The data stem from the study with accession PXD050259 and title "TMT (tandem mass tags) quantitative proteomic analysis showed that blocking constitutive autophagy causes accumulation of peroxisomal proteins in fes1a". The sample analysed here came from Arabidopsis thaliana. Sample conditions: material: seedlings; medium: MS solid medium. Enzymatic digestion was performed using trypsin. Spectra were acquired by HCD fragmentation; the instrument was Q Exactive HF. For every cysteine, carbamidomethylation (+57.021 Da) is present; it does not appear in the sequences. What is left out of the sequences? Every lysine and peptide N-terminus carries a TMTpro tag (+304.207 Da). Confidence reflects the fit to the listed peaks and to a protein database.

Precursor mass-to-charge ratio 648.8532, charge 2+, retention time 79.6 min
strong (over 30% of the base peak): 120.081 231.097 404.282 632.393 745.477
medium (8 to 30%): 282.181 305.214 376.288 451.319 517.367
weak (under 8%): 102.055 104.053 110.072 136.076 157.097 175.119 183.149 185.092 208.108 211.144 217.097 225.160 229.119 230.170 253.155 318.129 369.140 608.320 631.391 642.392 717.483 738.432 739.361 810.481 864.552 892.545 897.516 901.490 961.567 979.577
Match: VIDLFSSPD (0.99)
Modified residues: only the fixed ones
Formula: C53[13C]7H94N10[15N]2O19
Calculated monoisotopic mass: 1295.6934 Da
Measured neutral mass: 1295.692 Da
Termini: one end was not made by the enzyme
Residues whose order the peaks leave open: P8-D9
Identified fragments:
120.081 → Imm-F
157.097 → internal SP-CO
185.092 → internal SP
229.119 → internal ID
231.097 → y2
305.214 → tag ion
318.129 → y3
376.288 → a1
404.282 → b1
517.367 → b2
632.393 → b3
717.483 → a4
745.477 → b4
864.552 → a5
892.545 → b5
961.567 → b6-H2O
979.577 → b6